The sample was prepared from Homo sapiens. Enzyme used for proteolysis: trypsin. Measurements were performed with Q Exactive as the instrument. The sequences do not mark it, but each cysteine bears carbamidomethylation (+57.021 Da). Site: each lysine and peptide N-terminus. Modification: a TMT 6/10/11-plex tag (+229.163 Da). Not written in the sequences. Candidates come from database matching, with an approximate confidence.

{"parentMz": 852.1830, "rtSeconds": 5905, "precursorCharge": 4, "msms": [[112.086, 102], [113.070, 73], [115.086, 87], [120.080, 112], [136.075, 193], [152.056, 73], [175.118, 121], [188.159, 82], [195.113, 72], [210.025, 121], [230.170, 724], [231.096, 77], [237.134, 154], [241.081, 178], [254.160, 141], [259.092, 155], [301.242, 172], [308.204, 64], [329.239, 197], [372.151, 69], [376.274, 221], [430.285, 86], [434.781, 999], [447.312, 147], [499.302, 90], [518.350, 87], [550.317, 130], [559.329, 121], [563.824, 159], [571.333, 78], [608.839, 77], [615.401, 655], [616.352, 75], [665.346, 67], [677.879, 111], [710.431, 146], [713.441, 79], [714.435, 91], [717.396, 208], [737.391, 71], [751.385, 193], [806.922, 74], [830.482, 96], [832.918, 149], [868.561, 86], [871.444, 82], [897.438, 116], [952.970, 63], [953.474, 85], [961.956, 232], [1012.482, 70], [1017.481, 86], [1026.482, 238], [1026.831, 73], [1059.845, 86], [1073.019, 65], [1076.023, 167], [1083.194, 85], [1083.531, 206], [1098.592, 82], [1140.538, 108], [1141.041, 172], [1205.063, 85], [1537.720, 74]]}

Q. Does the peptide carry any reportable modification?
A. No modification to report.

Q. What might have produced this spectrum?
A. VTEGTIREEQEYEEEVEEEPRPAAK, 99%

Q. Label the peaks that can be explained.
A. 376.274: y(1); 447.312: y(2); 518.350: y(3); 615.401: y(4); 308.204: y(4)^2; 868.561: y(6); 434.781: y(6)^2; 499.302: y(7)^2; 563.824: y(8)^2; 677.879: y(10)^2; 806.922: y(12)^2; 871.444: y(13)^2; 952.970: y(14)^2; 329.239: b(1); 430.285: b(2); 559.329: b(3); 616.352: b(4); 717.396: b(5); 830.482: b(6); 751.385: b(11)^2; 832.918: b(12)^2; 897.438: b(13)^2; 961.956: b(14)^2; 1026.482: b(15)^2; 1076.023: b(16)^2; 1140.538: b(17)^2; 1205.063: b(18)^2; 1073.019: y(16)-NH3^2; 1098.592: b(8)-NH3; 301.242: a(1); 231.096: internal TE; 241.081: internal EE-H2O; 254.160: internal PR; 259.092: internal EE; 112.086: R-NH3 immonium; 136.075: Y immonium; 230.170: cleaved tag; 953.474: y(14)^2 M+1; 1141.041: b(17)^2 M+1

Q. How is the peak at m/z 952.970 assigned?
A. m/z 952.970, ion y(14)^2, the last 14 residues (YEEEVEEEPRPAAK), charge 2+.

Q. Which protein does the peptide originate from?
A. Band 4.1-like protein 2 (EPB41L2, O43491), residues 762 to 786.

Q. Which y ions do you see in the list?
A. y1, y2, y3, y4, y6, y7, y8, y10, y12, y13 and y14.

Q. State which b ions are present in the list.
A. b1, b2, b3, b4, b5, b6, b11, b12, b13, b14, b15, b16, b17 and b18.